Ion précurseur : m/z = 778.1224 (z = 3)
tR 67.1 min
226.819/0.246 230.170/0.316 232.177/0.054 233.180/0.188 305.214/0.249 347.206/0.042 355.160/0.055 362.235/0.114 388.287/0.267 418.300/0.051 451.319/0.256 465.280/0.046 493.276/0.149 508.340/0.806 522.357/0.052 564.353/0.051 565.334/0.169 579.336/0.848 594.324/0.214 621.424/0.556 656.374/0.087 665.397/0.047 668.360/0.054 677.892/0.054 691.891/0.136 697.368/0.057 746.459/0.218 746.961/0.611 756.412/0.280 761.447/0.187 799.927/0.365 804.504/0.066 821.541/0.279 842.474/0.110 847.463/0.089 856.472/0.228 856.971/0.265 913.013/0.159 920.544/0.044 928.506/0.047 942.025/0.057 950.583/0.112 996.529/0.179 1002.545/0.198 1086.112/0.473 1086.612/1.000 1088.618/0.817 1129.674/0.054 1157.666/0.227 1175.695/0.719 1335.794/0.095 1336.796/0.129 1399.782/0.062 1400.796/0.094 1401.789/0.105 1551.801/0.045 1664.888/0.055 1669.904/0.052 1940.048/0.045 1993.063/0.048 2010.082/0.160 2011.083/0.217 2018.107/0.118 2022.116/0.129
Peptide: (+304.21)-GMTMK(+304.21)PGAESIIGK(+304.21) (prob. 0.99)
Modified residues: a TMTpro tag on the N-terminus, a TMTpro tag on K5 and a TMTpro tag on K14
Elemental formula: C84[13C]21H181N19[15N]6O28S2
Theoretical neutral mass: 2331.3476 Da
Backbone bonds with an ion: 12 of 13
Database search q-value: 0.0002
Source protein: Superoxide dismutase [Cu-Zn] (sodC, Q6MR06)
Position in protein: 145-158
Organism: Bdellovibrio bacteriovorus
Order taken from the database: P6-G7
Identified fragments: b5++ = 579.336; y2+ = 508.340; y9+ = 1175.695; y3+ = 621.424; b10++ = 799.927; b9++ = 756.412; y5+ = 821.541; b11++ isotope = 856.971; y1+ = 451.319; whole tag = 305.214; b11++ = 856.472; b5+ = 1157.666; b3+ = 594.324; b12++ = 913.013; b2+ = 493.276; b8++ = 691.891; b1+ = 362.235; y6+ = 950.583; b11-H2O++ = 847.463; b7++ = 656.374; y10++ = 804.504; int(PGAE) = 355.160; a5+ = 1129.674; int(MK(+304.21)) = 564.353; int(TMK(+304.21)) = 665.397; a2+ = 465.280; y12++ = 920.544

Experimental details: Source organism: Bdellovibrio bacteriovorus HD100. Enzyme used for proteolysis: trypsin. Instrument of acquisition: Orbitrap Fusion Lumos.